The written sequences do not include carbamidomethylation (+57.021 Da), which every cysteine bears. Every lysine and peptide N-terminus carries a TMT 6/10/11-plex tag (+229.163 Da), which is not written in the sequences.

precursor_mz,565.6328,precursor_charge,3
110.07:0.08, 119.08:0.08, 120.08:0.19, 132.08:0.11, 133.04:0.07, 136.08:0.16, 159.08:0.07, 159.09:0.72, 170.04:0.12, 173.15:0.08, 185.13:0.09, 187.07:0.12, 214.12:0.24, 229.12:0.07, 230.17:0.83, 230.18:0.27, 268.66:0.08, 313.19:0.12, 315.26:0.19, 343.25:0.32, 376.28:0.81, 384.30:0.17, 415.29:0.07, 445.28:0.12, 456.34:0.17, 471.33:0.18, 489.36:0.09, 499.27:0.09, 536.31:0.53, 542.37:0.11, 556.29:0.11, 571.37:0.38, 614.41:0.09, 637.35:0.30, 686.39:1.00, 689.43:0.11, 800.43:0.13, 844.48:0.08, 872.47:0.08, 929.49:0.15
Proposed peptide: ILDDWGETCK [0.99]
Formula: C69[13C]8H121N15[15N]2O23S | Monoisotopic mass: 1693.8751 Da | Mass error: +0.9 ppm | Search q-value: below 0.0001 | Neutral mass: 1693.877 Da | Stretches of unproven order: none
What each peak is: 686.39 -> b4, 230.17 -> tag ion, 376.28 -> y1, 159.09 -> imm. W, 536.31 -> y2, 571.37 -> b3, 343.25 -> b1, 637.35 -> y3, 315.26 -> a1, 456.34 -> b2, 929.49 -> b6, 187.07 -> int. GE, 872.47 -> b5, 844.48 -> a5, 268.66 -> y2++, 229.12 -> int. LD, 159.08 -> int. GE-CO, 133.04 -> imm. C(cam)

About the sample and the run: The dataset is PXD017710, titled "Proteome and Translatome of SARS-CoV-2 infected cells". Organism of origin: Homo sapiens. Sample conditions: run type: fraction series; material: cells; fraction: 3. Digestion protease: trypsin. For these measurements the instrument was Q Exactive HF and fragmentation was done by HCD.